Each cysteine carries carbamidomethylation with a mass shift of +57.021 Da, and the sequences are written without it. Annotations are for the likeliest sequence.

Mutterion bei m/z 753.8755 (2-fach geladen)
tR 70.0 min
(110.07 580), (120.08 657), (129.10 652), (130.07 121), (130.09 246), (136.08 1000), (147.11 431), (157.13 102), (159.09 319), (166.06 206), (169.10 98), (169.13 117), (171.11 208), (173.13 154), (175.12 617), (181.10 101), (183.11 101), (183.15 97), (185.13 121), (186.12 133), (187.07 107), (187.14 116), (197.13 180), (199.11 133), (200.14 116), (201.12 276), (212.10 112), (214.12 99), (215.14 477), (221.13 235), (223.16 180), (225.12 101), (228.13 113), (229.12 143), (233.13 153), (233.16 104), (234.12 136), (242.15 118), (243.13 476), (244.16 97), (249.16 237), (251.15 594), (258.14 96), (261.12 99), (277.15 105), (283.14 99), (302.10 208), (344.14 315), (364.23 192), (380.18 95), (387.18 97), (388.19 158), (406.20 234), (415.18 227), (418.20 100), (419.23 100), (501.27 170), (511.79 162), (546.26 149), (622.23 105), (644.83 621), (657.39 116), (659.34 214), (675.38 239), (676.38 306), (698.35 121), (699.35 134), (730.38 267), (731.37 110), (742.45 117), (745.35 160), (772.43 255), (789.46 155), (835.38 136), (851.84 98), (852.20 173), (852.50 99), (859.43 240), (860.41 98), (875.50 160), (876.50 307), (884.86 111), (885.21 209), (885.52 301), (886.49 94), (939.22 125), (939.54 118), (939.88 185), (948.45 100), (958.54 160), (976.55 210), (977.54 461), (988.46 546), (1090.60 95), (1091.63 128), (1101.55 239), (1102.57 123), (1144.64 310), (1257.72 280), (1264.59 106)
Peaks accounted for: {"175.12": "y1 +R", "418.20": "y3 +NE", "546.26": "y4 +Q", "659.34": "y5 +L", "730.38": "y6 +A", "859.43": "y7 +E", "988.46": "y8 +E", "1101.55": "y9 +I", "1264.59": "y10 +Y", "243.13": "b2 +EL", "406.20": "b3 +Y", "225.12": "b2-H2O", "388.19": "b3-H2O", "501.27": "b4-H2O", "215.14": "a2", "745.35": "parent-NH3²⁺", "136.08": "immonium Y"}
Peptide: ELYIEEALQNER
Match probability: 99%
Runners-up: none in contention
Modified residues: none
Monoisotopic mass: 1505.7362 Da
Share of listed intensity explained: 25%
Bond coverage: 9 of 11
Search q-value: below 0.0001
Protein's organism: Mus musculus

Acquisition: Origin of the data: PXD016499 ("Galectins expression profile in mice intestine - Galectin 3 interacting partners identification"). organism=Mus musculus. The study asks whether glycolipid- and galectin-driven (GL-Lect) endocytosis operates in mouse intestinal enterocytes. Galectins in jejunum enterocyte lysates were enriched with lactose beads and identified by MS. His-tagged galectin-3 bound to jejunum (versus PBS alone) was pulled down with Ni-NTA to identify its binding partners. Experimental condition: strain: C57BL/6; material: jejunum enterocytes. The digestion used trypsin. Ions fragmented via HCD.